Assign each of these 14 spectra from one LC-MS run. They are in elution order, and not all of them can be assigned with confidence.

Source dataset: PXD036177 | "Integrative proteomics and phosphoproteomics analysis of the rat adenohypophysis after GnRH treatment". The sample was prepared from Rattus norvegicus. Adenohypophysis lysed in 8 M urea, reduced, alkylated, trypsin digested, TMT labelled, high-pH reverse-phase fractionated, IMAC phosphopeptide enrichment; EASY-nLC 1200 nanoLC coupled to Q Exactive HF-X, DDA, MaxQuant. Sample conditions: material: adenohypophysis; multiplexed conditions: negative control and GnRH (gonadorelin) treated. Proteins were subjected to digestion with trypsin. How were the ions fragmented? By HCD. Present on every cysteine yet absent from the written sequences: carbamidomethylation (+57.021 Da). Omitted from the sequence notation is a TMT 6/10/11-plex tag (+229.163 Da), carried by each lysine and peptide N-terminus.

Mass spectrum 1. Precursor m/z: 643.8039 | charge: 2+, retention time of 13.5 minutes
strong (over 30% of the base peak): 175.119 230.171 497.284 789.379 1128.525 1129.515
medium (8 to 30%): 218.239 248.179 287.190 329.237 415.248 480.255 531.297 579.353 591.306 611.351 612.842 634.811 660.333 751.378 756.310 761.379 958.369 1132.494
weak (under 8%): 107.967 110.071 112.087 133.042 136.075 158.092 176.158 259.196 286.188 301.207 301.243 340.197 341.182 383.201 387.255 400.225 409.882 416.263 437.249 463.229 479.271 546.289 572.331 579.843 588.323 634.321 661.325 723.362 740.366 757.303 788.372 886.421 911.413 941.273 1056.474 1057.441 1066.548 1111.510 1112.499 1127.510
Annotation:
- 112.087: R-NH3 immonium
- 133.042: C(cam) immonium
- 136.075: Y immonium
- 158.092: y1-NH3
- 175.119: y1
- 230.171: cleaved tag
- 301.243: a1
- 329.237: b1
- 416.263: b2
- 531.297: b3
- 588.323: b4
- 751.378: b5
- 756.310: y6
- 911.413: b6
- 958.369: y8
- 1112.499: b8
Leading candidate: VSDGYCNSR - secure, 99%

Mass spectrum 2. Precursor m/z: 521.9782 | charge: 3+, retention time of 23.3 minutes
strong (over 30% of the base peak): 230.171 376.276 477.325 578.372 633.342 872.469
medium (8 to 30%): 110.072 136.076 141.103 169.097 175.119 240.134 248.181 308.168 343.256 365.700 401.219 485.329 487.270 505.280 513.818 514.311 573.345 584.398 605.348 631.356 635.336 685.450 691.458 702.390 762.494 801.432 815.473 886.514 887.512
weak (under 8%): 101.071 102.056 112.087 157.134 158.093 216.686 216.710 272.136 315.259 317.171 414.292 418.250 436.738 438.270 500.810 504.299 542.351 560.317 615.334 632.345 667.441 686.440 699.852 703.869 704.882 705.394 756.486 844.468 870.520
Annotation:
- 101.071: Q immonium
- 141.103: internal-PA-CO
- 169.097: internal-PA
- 230.171: cleaved tag
- 240.134: internal-PAA
- 376.276: y1
- 418.250: b2
- 477.325: y2
- 487.270: b3-H2O
- 505.280: b3
- 573.345: y9++
- 578.372: y3
- 605.348: a4
- 615.334: b4-H2O
- 633.342: b4
- 691.458: y4
- 762.494: y5
- 801.432: b6
- 872.469: b7
Leading candidate: STSQPAAITTK selected as M+1 - secure, 99%

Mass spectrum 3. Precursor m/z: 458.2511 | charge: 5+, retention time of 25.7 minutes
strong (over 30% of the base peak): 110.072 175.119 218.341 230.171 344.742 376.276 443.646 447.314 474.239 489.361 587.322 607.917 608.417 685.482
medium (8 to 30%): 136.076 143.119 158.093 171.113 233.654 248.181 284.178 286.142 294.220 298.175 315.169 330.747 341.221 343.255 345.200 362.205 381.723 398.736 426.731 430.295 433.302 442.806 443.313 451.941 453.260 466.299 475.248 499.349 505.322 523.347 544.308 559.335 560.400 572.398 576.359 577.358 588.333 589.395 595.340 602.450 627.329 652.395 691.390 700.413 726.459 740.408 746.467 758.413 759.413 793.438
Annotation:
- 110.072: H immonium
- 230.171: cleaved tag
- 315.169: internal-GGSL
- 345.200: b1
- 376.276: y1
- 433.302: y2
- 474.239: b2
- 475.248: internal-LSHH
- 544.308: y8++
- 559.335: a3
- 587.322: b3
- 589.395: y4
- 700.413: b4
- 726.459: y5
Leading candidate: DEILAN[Deamidated]GGSLSHHHGVGK - probable, 90%

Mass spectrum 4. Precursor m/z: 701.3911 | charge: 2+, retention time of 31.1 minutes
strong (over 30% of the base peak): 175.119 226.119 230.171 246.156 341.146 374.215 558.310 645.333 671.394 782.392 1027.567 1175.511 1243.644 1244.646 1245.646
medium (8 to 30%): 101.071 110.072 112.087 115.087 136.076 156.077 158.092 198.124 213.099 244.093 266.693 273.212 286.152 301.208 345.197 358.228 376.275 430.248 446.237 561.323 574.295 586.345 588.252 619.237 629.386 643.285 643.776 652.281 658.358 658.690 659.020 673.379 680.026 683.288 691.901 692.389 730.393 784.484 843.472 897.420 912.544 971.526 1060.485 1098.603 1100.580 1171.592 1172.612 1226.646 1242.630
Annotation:
- 101.071: Q immonium
- 112.087: R-NH3 immonium
- 158.092: y1-NH3
- 175.119: y1
- 230.171: cleaved tag
- 273.212: a1
- 286.152: y2-NH3
- 301.208: b1
- 374.215: y3
- 430.248: b2
- 558.310: b3
- 671.394: b4
- 730.393: y6
- 784.484: b5
- 843.472: y7
- 912.544: b6
- 971.526: y8
- 1027.567: b7
- 1098.603: b8
- 1100.580: y9
- 1226.646: b9
Leading candidate: AEQLLQDAQR selected as M+1 - secure, 99%

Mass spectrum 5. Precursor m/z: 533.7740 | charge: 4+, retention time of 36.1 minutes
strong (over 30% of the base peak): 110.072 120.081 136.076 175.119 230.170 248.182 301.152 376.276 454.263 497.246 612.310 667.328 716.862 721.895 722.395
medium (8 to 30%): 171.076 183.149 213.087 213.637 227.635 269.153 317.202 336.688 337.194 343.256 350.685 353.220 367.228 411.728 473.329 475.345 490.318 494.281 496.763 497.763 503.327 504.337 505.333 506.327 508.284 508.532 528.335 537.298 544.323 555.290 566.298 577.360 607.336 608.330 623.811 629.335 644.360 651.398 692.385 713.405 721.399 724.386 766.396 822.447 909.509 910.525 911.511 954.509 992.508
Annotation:
- 110.072: H immonium
- 120.081: F immonium
- 227.635: b2++
- 230.170: cleaved tag
- 301.152: b3++
- 317.202: b1
- 350.685: b4++
- 376.276: y1
- 454.263: b2
- 504.337: y2
- 537.298: b3-CH4SO
- 566.298: y7++
- 623.811: y8++
- 651.398: y3
- 667.328: y9++
- 716.862: y10++
- 766.396: y11++
Leading candidate: SHM[Oxidation]VVSDTLEDFQK plus a sodium ion in place of a proton (+21.982 Da), site not determined - probable, 90%

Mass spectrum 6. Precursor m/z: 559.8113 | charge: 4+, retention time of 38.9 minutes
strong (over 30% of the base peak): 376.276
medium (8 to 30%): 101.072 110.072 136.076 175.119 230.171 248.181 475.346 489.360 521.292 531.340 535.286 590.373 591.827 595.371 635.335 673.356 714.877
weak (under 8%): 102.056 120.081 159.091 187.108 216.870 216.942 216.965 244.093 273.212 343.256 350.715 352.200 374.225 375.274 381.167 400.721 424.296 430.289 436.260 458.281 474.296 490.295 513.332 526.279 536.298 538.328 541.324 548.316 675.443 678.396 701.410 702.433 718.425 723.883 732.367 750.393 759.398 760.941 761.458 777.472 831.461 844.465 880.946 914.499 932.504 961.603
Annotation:
- 101.072: Q immonium
- 110.072: H immonium
- 120.081: F immonium
- 136.076: Y immonium
- 230.171: cleaved tag
- 244.093: internal-QD
- 350.715: y4-H2O++
- 352.200: internal-THI
- 374.225: b2
- 376.276: y1
- 475.346: y2
- 521.292: b3
- 526.279: b8-H2O++
- 535.286: b8++
- 548.316: internal-PVTHI
- 590.373: y3
- 591.827: b9++
- 635.335: b4
- 673.356: b10++
- 701.410: y4-NH3
- 714.877: b11-H2O++
- 718.425: y4
- 723.883: b11++
- 750.393: b12-H2O++
- 759.398: b12++
- 831.461: b6
- 880.946: b14++
- 914.499: b7-H2O
- 932.504: b7
Leading candidate: GSFNPVTHIYTAQDVK selected as M+1 - secure, 99%

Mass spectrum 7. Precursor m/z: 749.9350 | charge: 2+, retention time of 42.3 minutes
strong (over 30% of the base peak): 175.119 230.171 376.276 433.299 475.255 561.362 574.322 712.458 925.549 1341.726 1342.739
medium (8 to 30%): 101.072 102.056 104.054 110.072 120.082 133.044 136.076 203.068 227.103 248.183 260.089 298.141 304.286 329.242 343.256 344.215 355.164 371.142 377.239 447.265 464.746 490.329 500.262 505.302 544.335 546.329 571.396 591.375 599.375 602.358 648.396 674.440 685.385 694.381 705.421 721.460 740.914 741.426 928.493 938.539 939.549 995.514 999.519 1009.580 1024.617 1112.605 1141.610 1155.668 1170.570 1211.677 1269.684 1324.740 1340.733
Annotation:
- 101.072: Q immonium
- 104.054: M immonium
- 175.119: y1
- 230.171: cleaved tag
- 344.215: b1
- 355.164: internal-PQQ[Deamidated]
- 447.265: a2
- 475.255: b2
- 546.329: a3
- 571.396: y5
- 574.322: b3
- 741.426: p-NH3++
- 925.549: y8
- 928.493: b6
- 999.519: b7
- 1024.617: y9
- 1112.605: b8
- 1155.668: y10
- 1211.677: b9
- 1324.740: b10
Leading candidate: NMVPQQ[Deamidated]ALVIR - uncertain, 60% / NMVPQ[Deamidated]QALVIR - uncertain, 40%
The doubt is over which residue is modified.

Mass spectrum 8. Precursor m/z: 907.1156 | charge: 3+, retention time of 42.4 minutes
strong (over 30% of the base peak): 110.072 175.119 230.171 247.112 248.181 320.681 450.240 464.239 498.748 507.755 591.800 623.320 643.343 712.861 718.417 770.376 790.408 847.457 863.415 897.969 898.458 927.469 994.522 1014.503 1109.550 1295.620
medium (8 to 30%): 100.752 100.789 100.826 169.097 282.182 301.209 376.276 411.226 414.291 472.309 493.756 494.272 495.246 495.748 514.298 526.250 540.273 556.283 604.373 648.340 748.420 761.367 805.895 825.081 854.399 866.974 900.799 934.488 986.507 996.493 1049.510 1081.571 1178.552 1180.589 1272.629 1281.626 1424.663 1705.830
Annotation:
- 110.072: H immonium
- 169.097: internal-PA
- 230.171: cleaved tag
- 247.112: y2
- 282.182: internal-PAL
- 411.226: internal-PALE
- 464.239: b5++
- 472.309: internal-NK
- 498.748: b6-H2O++
- 507.755: b6++
- 514.298: b2
- 526.250: internal-PALED
- 556.283: b7++
- 591.800: b8++
- 604.373: y3
- 643.343: b3
- 648.340: b9++
- 712.861: b10++
- 718.417: y4
- 748.420: internal-FENK
- 761.367: b11-H2O++
- 770.376: b11++
- 790.408: b4
- 805.895: b12++
- 847.457: y5
- 854.399: b13-H2O++
- 863.415: b13++
- 927.469: b5
- 986.507: a6
- 994.522: y6
- 996.493: b6-H2O
- 1014.503: b6
- 1109.550: y7
- 1180.589: y8
- 1295.620: y9
- 1424.663: y10
- 1705.830: y13
Leading candidate: FHEFHSPALEDADFENKPM - secure, 99%

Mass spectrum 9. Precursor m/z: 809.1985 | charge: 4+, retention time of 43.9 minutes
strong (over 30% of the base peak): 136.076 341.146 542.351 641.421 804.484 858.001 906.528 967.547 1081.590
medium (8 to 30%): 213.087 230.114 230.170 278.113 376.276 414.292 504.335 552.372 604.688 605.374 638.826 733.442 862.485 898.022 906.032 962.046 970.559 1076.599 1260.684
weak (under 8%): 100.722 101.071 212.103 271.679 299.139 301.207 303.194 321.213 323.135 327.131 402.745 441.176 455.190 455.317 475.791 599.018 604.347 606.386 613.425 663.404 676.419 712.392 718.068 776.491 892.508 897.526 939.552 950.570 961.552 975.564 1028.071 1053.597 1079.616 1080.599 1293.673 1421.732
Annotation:
- 101.071: Q immonium
- 136.076: Y immonium
- 212.103: internal-NP
- 213.087: internal-PD
- 230.114: internal-TQ
- 230.170: cleaved tag
- 278.113: internal-YN
- 301.207: b1
- 303.194: y3++
- 327.131: internal-NPD
- 341.146: internal-PDQ
- 376.276: y1
- 414.292: b2
- 441.176: internal-YYN
- 455.190: internal-NPDQ
- 455.317: internal-PK
- 504.335: y2
- 542.351: b3
- 552.372: internal-PPK
- 604.688: y13+++
- 613.425: a4
- 641.421: b4
- 676.419: y4
- 718.068: y16+++
- 733.442: y5
- 776.491: a5
- 804.484: b5
- 858.001: y12++
- 862.485: y6
- 892.508: internal-PDQPPK
- 897.526: y13-H2O++
- 898.022: y13-NH3++
- 906.528: y13++
- 939.552: a6
- 961.552: y14-H2O++
- 962.046: y14-NH3++
- 967.547: b6
- 970.559: y14++
- 975.564: y7
- 1028.071: y15++
- 1053.597: a7
- 1076.599: y16++
- 1081.590: b7
- 1260.684: y10
- 1293.673: b9
- 1421.732: b10
Leading candidate: AIQVYYNPDQPPKPGMIEGATQK selected as M+1 - secure, 99%

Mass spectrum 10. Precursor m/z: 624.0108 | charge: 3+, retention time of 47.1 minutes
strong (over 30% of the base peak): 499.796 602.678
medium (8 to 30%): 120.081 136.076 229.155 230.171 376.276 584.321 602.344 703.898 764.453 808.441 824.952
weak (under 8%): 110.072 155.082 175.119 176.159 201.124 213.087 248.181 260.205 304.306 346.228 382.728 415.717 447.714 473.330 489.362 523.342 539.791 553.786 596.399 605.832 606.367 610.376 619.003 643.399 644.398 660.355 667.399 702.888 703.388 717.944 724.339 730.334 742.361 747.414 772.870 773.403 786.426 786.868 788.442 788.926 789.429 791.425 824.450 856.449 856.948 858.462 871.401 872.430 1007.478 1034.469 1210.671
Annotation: no ion series assigned
Leading candidate: unidentified

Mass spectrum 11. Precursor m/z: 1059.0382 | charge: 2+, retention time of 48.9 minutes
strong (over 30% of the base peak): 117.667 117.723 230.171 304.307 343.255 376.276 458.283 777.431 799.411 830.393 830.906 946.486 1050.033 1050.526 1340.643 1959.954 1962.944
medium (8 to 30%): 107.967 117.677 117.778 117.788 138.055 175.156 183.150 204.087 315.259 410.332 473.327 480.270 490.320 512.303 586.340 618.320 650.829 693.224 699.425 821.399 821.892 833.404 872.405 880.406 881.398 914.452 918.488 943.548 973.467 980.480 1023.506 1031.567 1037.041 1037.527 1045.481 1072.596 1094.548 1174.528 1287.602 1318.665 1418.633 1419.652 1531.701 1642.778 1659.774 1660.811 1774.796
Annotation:
- 230.171: cleaved tag
- 315.259: a1
- 343.255: b1
- 376.276: y1
- 458.283: b2
- 490.320: y2
- 586.340: b3
- 699.425: b4
- 777.431: y5
- 821.399: y12-H2O++
- 821.892: y12-NH3++
- 830.393: y12++
- 914.452: y6
- 943.548: b6
- 1045.481: y7
- 1050.033: p-H2O++
- 1050.526: p-NH3++
- 1072.596: b7
- 1174.528: y8
- 1287.602: y9
- 1340.643: b9
- 1418.633: y10
- 1531.701: y11
- 1642.778: y12-NH3
- 1659.774: y12
- 1774.796: y13
Leading candidate: IDQLMIEMDGTENK and a sodium ion in place of a proton (+21.982 Da), position not fixed by the fragments - probable, 90%

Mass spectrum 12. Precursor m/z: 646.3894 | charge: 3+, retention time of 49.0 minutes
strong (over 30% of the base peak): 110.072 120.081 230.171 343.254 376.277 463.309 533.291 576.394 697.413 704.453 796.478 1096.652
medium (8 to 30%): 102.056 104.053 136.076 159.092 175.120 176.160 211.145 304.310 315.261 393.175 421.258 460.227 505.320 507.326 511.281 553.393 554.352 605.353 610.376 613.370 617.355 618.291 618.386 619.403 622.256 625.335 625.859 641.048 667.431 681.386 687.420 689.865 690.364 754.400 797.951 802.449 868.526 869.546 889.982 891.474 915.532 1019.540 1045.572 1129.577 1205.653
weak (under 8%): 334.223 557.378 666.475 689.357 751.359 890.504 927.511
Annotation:
- 110.072: H immonium
- 211.145: internal-PL
- 230.171: cleaved tag
- 315.261: a1
- 343.254: b1
- 376.277: y1
- 421.258: y5++
- 463.309: y2
- 553.393: b3
- 576.394: y3
- 617.355: b9++
- 666.475: b4
- 681.386: b10++
- 687.420: y4-NH3
- 704.453: y4
- 797.951: y12++
- 868.526: b6
- 1096.652: b8
Leading candidate: IPLLSDLN[Deamidated]HQISK - secure, 98%

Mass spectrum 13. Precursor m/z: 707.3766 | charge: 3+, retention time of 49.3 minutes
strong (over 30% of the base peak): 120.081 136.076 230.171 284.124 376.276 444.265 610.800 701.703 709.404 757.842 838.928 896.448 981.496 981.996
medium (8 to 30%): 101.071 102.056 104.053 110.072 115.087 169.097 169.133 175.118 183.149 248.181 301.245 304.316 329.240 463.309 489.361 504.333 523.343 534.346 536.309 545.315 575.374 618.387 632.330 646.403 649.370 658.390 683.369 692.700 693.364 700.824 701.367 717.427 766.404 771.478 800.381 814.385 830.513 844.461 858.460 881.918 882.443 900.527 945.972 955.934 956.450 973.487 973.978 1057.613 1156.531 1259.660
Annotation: no ion series assigned
Leading candidate: no reliable match

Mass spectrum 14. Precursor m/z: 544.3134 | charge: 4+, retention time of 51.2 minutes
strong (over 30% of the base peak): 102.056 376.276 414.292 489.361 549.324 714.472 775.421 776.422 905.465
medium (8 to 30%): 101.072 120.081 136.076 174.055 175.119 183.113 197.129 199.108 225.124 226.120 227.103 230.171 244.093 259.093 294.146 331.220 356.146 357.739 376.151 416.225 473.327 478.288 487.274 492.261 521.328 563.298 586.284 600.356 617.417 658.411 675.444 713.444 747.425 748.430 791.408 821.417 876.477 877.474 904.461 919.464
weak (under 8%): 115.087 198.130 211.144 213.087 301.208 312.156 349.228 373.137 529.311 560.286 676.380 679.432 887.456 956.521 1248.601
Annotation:
- 101.072: Q immonium
- 102.056: E immonium
- 120.081: F immonium
- 230.171: cleaved tag
- 301.208: b1
- 349.228: y4-NH3++
- 357.739: y4++
- 373.137: internal-NEE
- 376.276: y1
- 414.292: b2
- 489.361: y2
- 617.417: y3
- 658.411: b4
- 714.472: y4
- 876.477: b5
- 1248.601: b8
Leading candidate: ALPFW[Dioxidation]NEEIVPQIK - probable, 90%